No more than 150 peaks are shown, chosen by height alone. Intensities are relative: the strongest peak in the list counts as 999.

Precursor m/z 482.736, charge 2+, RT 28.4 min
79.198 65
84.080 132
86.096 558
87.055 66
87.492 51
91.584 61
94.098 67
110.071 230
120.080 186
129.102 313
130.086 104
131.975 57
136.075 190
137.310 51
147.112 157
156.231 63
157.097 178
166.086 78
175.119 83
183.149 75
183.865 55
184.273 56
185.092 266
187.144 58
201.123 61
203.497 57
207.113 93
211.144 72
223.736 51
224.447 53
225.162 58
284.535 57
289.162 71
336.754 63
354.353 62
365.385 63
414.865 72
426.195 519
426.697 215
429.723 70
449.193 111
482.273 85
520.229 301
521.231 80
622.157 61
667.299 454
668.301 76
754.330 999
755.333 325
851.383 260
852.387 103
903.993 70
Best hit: LPSFAC(+57.02)NR
ID confidence: tentative
Alternatives: IPSFAC(+57.02)NR [tentative]
The I/L forms fit the peaks equally well.
Fragment matches, taking the likeliest candidate: 86.10 imm(L/I); 87.06 imm(N); 120.08 imm(F); 157.10 internal-PS-28; 175.12 y1; 183.15 a2; 185.09 internal-PS; 211.14 b2; 289.16 y2; 426.20 y7^2+; 426.70 y7^2+ iso1; 449.19 y3; 520.23 y4; 521.23 y4 iso1; 667.30 y5; 668.30 y5 iso1; 754.33 y6; 755.33 y6 iso1; 851.38 y7; 852.39 y7 iso1

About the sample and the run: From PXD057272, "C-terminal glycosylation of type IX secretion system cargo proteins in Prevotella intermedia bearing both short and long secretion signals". The sample analysed here came from Prevotella intermedia ATCC 25611 = DSM 20706. Experimental condition: strain: ATCC 25611; medium: brain-heart infusion and tryptic soy broth with hemin, vitamin K and cysteine; time: 24 h growth. The proteins were cleaved with trypsin. Spectrometer: Orbitrap Fusion Lumos.